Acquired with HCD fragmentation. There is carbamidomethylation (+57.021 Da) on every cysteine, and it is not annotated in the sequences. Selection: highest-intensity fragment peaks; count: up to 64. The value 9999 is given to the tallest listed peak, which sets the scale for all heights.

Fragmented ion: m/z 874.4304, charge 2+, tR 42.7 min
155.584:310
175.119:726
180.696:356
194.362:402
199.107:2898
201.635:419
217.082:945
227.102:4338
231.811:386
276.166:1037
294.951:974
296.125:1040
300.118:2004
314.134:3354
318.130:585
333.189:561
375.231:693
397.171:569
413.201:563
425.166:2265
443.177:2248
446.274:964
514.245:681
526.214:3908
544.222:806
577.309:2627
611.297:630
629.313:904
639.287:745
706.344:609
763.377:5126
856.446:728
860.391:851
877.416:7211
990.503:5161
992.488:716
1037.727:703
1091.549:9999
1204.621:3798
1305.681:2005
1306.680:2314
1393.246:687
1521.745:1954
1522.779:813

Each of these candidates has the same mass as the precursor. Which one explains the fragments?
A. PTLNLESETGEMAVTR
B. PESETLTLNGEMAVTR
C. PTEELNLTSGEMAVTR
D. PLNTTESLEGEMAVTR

PESETLTLNGEMAVTR, option B.

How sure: 0.99
Marked peaks: y1 at 175.119, a2 at 199.107, int(ES) at 217.082, b2 at 227.102, y2 at 276.166, b3-H2O at 296.125, int(SET-H2O) at 300.118, b3 at 314.134, int(SET) at 318.130, y3 at 375.231, b4-H2O at 425.166, b4 at 443.177, y4 at 446.274, b5-H2O at 526.214, b5 at 544.222, y5 at 577.309, y7 at 763.377, y8-NH3 at 860.391, y8 at 877.416, y9 at 990.503, y10 at 1091.549, y11 at 1204.621, y12 at 1305.681, y12 M+1 at 1306.680, y14 at 1521.745